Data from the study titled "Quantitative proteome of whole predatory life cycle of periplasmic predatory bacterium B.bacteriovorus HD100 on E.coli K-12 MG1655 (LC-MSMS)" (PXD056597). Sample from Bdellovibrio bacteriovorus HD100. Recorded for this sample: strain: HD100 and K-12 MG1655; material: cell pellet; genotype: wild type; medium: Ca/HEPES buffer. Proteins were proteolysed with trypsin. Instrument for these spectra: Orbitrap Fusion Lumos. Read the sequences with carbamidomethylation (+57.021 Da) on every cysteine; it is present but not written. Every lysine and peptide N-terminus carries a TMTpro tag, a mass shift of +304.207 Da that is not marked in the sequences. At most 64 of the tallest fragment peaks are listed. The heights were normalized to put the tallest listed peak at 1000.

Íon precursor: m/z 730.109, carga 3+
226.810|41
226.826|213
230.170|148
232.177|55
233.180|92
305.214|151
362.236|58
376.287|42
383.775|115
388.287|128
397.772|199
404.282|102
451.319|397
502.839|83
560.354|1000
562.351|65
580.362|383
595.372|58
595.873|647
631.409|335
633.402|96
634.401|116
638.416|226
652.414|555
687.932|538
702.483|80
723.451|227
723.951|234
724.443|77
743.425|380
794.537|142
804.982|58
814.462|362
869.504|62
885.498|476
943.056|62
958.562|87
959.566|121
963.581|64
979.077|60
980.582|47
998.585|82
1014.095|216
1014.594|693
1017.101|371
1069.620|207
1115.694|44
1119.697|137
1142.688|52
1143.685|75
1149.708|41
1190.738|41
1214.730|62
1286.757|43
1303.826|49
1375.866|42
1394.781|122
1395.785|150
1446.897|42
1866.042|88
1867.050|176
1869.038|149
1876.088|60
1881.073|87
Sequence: GKPLDAIAAYEK
Match probability: 0.99
Formula: C82[13C]21H169N17[15N]6O27
Theoretical neutral mass: 2187.3085 Da
Bonds covered: 10 of 11
Source protein: FHA domain-containing protein (Bd0474, Q6MQJ2)
Position in protein: 525-536
Precursor neutral mass: 2187.305 Da
Residues whose order the peaks leave open: P3-L4
Peak identities: 305.214 = intact tag, 362.236 = b1, 397.772 = b2^2, 451.319 = y1, 502.839 = b4^2, 560.354 = b5^2, 562.351 = y2-H2O, 580.362 = y2, 595.873 = b6^2, 652.414 = b7^2, 687.932 = b8^2, 723.451 = b9^2, 723.951 = b9^2 13C, 743.425 = y3, 794.537 = b2, 804.982 = b10^2, 814.462 = y4, 869.504 = b11^2, 885.498 = y5, 998.585 = y6, 1069.620 = y7, 1119.697 = b5, 1190.738 = b6, 1303.826 = b7, 1394.781 = y10, 1395.785 = y10 13C